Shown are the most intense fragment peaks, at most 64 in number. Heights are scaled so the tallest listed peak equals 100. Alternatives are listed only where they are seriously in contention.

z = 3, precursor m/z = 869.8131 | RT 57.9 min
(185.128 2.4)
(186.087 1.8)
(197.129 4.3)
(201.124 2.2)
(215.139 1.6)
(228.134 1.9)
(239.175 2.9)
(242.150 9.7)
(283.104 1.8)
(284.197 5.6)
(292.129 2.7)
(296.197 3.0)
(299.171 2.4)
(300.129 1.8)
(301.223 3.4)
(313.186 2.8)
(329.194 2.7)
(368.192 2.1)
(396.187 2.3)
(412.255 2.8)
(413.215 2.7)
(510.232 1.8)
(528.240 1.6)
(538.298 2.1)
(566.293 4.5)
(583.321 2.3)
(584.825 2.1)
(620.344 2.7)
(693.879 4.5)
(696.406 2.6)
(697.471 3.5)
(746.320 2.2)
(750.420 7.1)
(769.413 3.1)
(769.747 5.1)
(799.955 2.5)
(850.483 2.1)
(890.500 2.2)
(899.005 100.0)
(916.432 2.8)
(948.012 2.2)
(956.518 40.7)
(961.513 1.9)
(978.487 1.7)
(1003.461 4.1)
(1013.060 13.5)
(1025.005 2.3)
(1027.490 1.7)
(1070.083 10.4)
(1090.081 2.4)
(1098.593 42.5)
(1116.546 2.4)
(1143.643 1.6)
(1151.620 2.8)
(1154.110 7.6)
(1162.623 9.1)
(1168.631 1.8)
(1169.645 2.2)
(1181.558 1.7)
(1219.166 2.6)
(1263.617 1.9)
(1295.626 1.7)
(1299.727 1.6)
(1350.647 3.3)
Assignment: VALQGNIDPTVLFAPEAAIREQVR
Reliability: 0.99
Runners-up: none found
Mods: none
Calculated mass: 2606.4180 Da
Error: -0.2 ppm
Matched intensity: 79%
Bond coverage: 13 of 23
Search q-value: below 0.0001
Neutral mass: 2606.417 Da
Residues whose order the peaks leave open: V1-A2, P15-R24
Fragment ions: {"185.13": "AL internal", "186.09": "QG internal", "201.12": "TV internal", "228.13": "NI internal", "242.15": "LQ internal", "284.20": "b3", "299.17": "LQG internal", "300.13": "QGN internal", "313.19": "ALQ internal", "412.26": "b4", "413.22": "LQGN internal", "566.29": "b6-NH3", "583.32": "b6", "584.83": "y10++", "620.34": "y11++", "693.88": "y12++", "696.41": "b7", "750.42": "y13++", "799.96": "y14++", "850.48": "y15++", "899.01": "y16++", "948.01": "y17-NH3++", "956.52": "y17++", "1013.06": "y18++", "1070.08": "y19++", "1090.08": "y20-NH3++", "1098.59": "y20++", "1151.62": "y10-NH3", "1154.11": "y21-NH3++", "1162.62": "y21++", "1219.17": "y22++"}

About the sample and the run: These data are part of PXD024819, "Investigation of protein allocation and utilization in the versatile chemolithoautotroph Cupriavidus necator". Species sampled: Cupriavidus necator H16. Sample details: strain: H16 (DSM 428); genome: GCA_000009285.2; material: whole cells; setting: chemostat steady state; medium: minimal medium, ammonium limitation (fructose carbon source); dilution rate: 0.20 per hour. Digestion enzyme: trypsin. Instrument = Q Exactive HF; fragmentation = HCD.